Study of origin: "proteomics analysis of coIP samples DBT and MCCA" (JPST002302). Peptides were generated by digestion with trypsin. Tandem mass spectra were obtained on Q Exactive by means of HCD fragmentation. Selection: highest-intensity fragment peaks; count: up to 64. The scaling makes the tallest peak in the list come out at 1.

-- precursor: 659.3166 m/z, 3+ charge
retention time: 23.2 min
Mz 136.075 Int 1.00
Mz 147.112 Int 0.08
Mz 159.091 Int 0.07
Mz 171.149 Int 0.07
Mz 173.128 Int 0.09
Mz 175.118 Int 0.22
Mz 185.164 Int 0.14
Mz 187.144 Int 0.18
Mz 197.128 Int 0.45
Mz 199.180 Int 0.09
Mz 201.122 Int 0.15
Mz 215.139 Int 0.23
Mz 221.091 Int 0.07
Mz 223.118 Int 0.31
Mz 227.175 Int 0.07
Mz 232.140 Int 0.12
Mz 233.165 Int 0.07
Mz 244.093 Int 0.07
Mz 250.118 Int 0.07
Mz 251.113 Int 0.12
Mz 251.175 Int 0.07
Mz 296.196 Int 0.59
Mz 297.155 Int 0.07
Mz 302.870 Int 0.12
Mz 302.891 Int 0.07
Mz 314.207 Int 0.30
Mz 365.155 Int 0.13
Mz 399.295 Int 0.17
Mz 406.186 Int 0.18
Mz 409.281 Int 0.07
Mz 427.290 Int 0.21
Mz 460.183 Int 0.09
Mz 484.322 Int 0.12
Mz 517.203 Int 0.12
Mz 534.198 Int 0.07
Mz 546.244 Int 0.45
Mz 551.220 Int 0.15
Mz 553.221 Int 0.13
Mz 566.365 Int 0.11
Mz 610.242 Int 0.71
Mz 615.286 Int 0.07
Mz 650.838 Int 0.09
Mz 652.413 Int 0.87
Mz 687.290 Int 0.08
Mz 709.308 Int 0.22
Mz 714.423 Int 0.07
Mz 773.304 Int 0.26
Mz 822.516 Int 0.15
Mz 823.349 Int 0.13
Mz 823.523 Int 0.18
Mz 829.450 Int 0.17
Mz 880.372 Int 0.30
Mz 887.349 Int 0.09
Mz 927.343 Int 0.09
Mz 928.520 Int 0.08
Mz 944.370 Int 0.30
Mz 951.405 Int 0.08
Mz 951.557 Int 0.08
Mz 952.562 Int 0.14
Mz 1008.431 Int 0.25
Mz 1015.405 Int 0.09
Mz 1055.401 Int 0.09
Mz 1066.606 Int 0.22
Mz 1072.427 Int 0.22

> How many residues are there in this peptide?
Length: 19 residues.

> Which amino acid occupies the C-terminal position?
That is arginine (R).

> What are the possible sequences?
ITVIIGGSYGAGNYGM(+15.99)C(+71.04)GR
Conf.: very likely
Could also be: none close

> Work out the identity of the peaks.
136.08 Imm-Y, 173.13 internal-TV-CO, 175.12 y1, 187.14 a2, 197.13 b2-H2O, 199.18 internal-II-CO, 201.12 internal-TV, 215.14 b2, 221.09 internal-YG, 227.18 internal-II, 232.14 y2, 296.20 b3-H2O, 314.21 b3, 399.30 a4, 406.19 y3, 409.28 b4-H2O, 427.29 b4, 546.24 y5-CH4SO, 553.22 y4, 610.24 y5, 709.31 y6-CH4SO, 773.30 y6, 823.35 y7-CH4SO, 880.37 y8-CH4SO, 887.35 y7, 927.34 y8-NH3, 944.37 y8, 951.41 y9-CH4SO, 1008.43 y10-CH4SO, 1015.41 y9, 1055.40 y10-NH3, 1072.43 y10

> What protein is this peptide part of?
Methylcrotonoyl-CoA carboxylase beta chain, mitochondrial (Mccc2, Q3ULD5), residues 437 to 455.

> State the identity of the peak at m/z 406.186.
m/z 406.186: y3, the last 3 residues (CGR), charge 1+.

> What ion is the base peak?
Ion: Imm-Y. m/z: 136.075. Corresponds to the immonium ion of tyrosine.